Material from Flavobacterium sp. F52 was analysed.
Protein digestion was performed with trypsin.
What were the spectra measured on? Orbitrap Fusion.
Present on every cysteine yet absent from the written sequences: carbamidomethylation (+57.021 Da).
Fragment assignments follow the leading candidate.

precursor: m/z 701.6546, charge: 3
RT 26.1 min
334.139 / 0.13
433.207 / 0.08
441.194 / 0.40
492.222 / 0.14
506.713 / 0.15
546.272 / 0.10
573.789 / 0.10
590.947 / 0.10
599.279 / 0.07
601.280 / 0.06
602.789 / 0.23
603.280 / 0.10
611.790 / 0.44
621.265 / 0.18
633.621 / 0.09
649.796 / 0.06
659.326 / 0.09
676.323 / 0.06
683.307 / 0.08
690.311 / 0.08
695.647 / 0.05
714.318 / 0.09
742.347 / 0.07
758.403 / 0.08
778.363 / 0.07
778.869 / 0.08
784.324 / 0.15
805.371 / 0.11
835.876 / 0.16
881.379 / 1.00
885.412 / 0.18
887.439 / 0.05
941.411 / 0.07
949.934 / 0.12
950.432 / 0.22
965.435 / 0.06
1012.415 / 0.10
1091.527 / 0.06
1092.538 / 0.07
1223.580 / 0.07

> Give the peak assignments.
492.22: y4 | 621.27: y5 +E | 784.32: y6 +Y | 881.38: y7 +P | 441.19: y7++ | 1012.42: y8 +M | 506.71: y8++ | 649.80: y11++ +TGK | 714.32: y12++ +E | 778.36: y13++ +K | 835.88: y14++ +D | 885.41: y15++ +V | 949.93: y16++ +E | 633.62: y16+++ | 334.14: b3 +GFE | 433.21: b4 +V | 676.32: b6 +DK | 805.37: b7 +E | 1091.53: b10 +TGK | 546.27: b10++ | 611.79: b11++ +M | 941.41: y16-NH3++ | 602.79: b11-H2O++ | 603.28: b11-NH3++ | 695.65: precursor-H2O+++ | 778.87: y13++ M+1 | 950.43: y16++ M+1 | 1092.54: b10 M+1

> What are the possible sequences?
GFEVDKETGKMPYEAMDR - very high